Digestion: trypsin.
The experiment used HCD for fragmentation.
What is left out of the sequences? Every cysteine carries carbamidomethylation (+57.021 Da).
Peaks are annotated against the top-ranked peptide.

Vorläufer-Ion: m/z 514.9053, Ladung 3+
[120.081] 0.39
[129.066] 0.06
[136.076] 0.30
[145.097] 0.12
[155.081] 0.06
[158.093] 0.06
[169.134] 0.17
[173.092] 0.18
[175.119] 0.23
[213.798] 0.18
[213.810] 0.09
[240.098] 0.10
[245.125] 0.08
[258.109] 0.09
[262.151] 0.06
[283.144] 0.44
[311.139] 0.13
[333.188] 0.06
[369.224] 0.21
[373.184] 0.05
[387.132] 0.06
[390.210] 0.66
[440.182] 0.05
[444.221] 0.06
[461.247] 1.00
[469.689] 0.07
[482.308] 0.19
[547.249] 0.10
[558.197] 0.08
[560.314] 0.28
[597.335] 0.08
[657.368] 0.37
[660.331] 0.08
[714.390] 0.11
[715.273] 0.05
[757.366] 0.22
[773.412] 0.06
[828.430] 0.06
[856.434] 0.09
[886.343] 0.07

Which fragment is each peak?
y1+ (175.119) | y2+ (262.151) | y3+ (333.188) | y4+ (390.210) | y5+ (461.247) | y6+ (560.314) | y7+ (657.368) | y8+ (714.390) | y9+ (828.430) | b2+ (311.139) | b3+ (440.182) | b5+ (715.273) | b7+ (886.343) | y1-NH3+ (158.093) | y2-NH3+ (245.125) | y4-NH3+ (373.184) | y5-NH3+ (444.221) | a2+ (283.144) | int. AG (129.066) | int. GP (155.081) | int. EQ-H2O (240.098) | int. EQ (258.109) | Imm-F (120.081) | Imm-Y (136.076)

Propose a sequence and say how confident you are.
FYEQM(ox)NGPVAGASR - 0.99
Apparently also in the isolation window: TAVCDIPPR/2 at m/z 514.76, with b2+ (173.092) | y3+ (369.224) | y4+ (482.308) | y5+ (597.335) | y6+ (757.366) | y7+ (856.434)